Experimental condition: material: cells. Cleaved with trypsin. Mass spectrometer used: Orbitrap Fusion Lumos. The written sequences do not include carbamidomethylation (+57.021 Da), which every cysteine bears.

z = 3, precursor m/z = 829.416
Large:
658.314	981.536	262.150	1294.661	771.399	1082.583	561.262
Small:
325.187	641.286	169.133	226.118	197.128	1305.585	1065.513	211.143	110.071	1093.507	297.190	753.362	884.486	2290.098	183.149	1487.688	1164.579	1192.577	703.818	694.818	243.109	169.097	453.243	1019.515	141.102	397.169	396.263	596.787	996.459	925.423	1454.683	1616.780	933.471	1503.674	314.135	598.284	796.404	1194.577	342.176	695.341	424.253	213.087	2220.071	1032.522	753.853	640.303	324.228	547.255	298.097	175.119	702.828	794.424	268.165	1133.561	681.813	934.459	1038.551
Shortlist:
  VPAGVQELTHCPDTPLLPPSDSR (confidence 0.99)
PTMs: only the fixed ones | Molecular formula: C107H172N30O36S | Calculated monoisotopic mass: 2485.2271 Da | Intensity explained: 81% | Bonds covered: 14 of 22 | Precursor neutral mass: 2485.226 Da | Residues the ladder does not order: V1-P2, Q6-H10, P12-D13, P19-D21
Assignments: {"imm H": 110.071, "int(PA-CO)": 141.102, "int(PA)": 169.097, "a_2+": 169.133, "y_1+": 175.119, "int(PL-CO)": 183.149, "b_2+": 197.128, "int(PL)": 211.143, "int(PD)": 213.087, "int(PAG)": 226.118, "y_2+": 262.150, "b_3+": 268.165, "a_4+": 297.190, "int(HC)": 298.097, "int(PDT)": 314.135, "int(PLL)": 324.228, "b_4+": 325.187, "a_5+": 396.263, "int(PPSD)": 397.169, "b_5+": 424.253, "int(PAGVQ)": 453.243, "y_5+": 561.262, "b_11++": 596.787, "y_6-H2O+": 640.303, "y_6-NH3+": 641.286, "y_6+": 658.314, "b_13++": 702.828, "b_14++": 753.362, "y_7+": 771.399, "y_8+": 884.486, "y_9+": 981.536, "y_10+": 1082.583, "a_11+": 1164.579, "b_11+": 1192.577, "y_12+": 1294.661, "y_13+": 1454.683, "b_14-H2O+": 1487.688, "y_21+": 2290.098}